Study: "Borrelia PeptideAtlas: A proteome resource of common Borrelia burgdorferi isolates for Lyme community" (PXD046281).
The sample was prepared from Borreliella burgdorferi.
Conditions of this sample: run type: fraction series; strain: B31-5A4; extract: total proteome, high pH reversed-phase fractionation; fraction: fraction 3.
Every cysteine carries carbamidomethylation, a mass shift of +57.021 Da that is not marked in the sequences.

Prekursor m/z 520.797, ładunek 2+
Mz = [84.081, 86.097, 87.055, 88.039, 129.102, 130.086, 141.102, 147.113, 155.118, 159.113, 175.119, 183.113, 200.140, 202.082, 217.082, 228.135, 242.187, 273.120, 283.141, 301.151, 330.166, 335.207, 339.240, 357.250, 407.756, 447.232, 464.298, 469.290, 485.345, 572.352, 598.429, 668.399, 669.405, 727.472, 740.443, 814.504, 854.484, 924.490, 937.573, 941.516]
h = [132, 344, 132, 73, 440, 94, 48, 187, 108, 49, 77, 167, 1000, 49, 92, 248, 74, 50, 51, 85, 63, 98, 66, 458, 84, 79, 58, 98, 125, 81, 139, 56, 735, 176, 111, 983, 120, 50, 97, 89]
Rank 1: KIS(+79.97)FKIPK - good; else KIS(+79.97)FKPIK - speculative
Two adjacent residues could be the other way round.
Molecular formula: C47H82N11O13P; Theoretical neutral mass: 1039.5831 Da; Backbone bonds with an ion: 4 of 7; Measured neutral mass: 1039.579 Da; Order not fixed by the main ion series: K1-I2, S3-F4, I6-P7
Identified fragments for the first candidate: 84.08 = imm K-NH3 | 86.10 = imm L/I | 129.10 = y1-H2O | 130.09 = y1-NH3 | 147.11 = y1 | 242.19 = b2 | 339.24 = y3-H2O | 357.25 = y3 | 407.76 = y7-H3PO4++ | 485.35 = y4 | 814.50 = y7-H3PO4